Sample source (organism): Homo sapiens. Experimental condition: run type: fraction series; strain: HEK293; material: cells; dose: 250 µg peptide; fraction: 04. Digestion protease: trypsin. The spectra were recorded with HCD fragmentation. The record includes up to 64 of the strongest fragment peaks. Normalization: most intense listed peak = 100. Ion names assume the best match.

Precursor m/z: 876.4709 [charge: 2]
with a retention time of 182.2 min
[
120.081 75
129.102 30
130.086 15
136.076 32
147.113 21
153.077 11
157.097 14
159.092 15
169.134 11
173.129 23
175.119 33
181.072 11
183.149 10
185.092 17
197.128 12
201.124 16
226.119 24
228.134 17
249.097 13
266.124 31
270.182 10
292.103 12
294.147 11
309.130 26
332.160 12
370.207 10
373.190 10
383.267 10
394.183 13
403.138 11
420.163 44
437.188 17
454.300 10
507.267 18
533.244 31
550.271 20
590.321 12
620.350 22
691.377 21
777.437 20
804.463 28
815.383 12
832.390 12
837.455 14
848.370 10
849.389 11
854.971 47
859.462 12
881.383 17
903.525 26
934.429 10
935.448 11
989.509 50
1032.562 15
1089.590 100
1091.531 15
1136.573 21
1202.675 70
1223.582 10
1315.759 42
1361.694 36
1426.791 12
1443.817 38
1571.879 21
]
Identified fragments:
  175.119 y1 +R
  590.321 y5
  691.377 y6 +T
  804.463 y7 +L
  903.525 y8 +V
  1032.562 y9 +E
  1089.590 y10 +G
  1202.675 y11 +L
  1315.759 y12 +L
  1443.817 y13 +Q
  1571.879 y14 +Q
  181.072 b1 +[Carbamyl]-H
  309.130 b2 +Q
  437.188 b3 +Q
  550.271 b4 +L
  332.160 y3-NH3
  1426.791 y13-NH3
  777.437 y14-H2O^2
  292.103 b2-NH3
  420.163 b3-NH3
  533.244 b4-NH3
  832.390 b7-NH3
  153.077 a1
  173.129 LS-CO internal
  201.124 LS internal
  370.207 QQL internal
Possible sequences:
#1 [Carbamyl]-HQQLLGEVLTQLSSR (confidence 0.99)
Modified residues: carbamylation on the N-terminus; Molecular formula: C74H126N24O25; Intensity explained: 48%; Taxon: Homo sapiens; Measured neutral mass: 1750.927 Da; Order not shown by the fragments: Q11-S14